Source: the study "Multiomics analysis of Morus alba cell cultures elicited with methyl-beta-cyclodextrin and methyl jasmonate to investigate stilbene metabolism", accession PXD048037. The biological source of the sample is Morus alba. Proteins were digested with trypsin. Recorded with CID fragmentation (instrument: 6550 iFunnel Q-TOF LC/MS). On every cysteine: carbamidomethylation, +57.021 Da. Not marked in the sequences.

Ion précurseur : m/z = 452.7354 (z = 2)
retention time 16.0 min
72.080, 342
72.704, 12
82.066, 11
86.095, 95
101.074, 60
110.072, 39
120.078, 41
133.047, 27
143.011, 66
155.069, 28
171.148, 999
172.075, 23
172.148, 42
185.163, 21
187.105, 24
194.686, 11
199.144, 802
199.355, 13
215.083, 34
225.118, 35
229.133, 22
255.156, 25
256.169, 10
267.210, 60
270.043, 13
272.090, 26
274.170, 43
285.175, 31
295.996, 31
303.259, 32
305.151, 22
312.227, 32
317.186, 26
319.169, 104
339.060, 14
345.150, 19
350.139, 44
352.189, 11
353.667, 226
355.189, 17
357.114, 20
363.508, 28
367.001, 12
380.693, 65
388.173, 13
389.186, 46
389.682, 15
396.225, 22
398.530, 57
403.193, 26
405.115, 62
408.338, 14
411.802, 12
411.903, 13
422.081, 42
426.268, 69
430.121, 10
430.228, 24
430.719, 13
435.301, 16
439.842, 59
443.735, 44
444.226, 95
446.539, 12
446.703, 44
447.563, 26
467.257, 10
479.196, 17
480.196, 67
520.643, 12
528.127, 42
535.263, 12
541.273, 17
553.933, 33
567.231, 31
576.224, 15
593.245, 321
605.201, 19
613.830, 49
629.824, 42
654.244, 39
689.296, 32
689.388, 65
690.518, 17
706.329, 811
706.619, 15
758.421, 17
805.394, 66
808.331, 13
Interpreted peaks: 319.17: y3 | 479.20: y4 | 593.25: y5 | 706.33: y6 | 353.67: y6^2+ | 805.39: y7 | 199.14: b2 | 312.23: b3 | 426.27: b4 | 576.22: y5-NH3 | 689.30: y6-NH3 | 345.15: y6-NH3^2+ | 171.15: a2 | 443.74: p-H2O^2+ | 444.23: p-NH3^2+ | 72.08: immonium V | 86.10: immonium L/I
Proposed peptides:
  VVLNCSGR [98%]
PTMs: only the fixed ones | Molecular formula: C36H65N13O12S | Theoretical neutral mass: 903.4596 Da | Precursor error: -3.7 ppm | Source protein: Tryptophan synthase (L484_017799, W9RBZ6) | Stretches of unproven order: S6-R8